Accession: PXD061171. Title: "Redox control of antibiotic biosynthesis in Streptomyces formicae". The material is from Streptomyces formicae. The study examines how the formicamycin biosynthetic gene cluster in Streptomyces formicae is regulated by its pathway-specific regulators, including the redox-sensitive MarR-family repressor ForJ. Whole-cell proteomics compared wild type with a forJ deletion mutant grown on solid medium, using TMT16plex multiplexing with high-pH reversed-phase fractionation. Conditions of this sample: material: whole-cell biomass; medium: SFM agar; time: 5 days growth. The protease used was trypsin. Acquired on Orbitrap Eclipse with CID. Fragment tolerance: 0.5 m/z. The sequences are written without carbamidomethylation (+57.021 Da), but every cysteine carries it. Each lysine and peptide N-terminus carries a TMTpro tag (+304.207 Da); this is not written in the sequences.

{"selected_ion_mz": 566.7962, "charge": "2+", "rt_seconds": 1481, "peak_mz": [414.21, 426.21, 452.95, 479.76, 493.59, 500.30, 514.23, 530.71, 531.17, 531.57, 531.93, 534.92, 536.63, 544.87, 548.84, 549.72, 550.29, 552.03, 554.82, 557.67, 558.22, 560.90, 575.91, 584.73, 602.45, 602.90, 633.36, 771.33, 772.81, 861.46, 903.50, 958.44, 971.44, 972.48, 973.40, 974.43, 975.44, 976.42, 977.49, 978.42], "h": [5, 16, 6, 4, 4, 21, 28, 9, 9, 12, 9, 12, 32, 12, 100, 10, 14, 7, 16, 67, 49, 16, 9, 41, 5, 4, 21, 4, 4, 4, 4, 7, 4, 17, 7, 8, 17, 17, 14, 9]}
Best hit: AQEHGMR
Certainty: 90%
PTMs: only the fixed ones
Elemental formula: C40[13C]7H78N14[15N]2O14S
Calculated mass: 1131.5780 Da
Bonds covered: 2 of 6
Organism: Streptomyces formicae
Measured neutral mass: 1131.578 Da
Residues the ladder does not order: A1-E3, H4-M6
Assigned peaks: {"y4": 500.30, "precursor-H2O++": 557.67, "b3": 633.36, "b6": 958.44}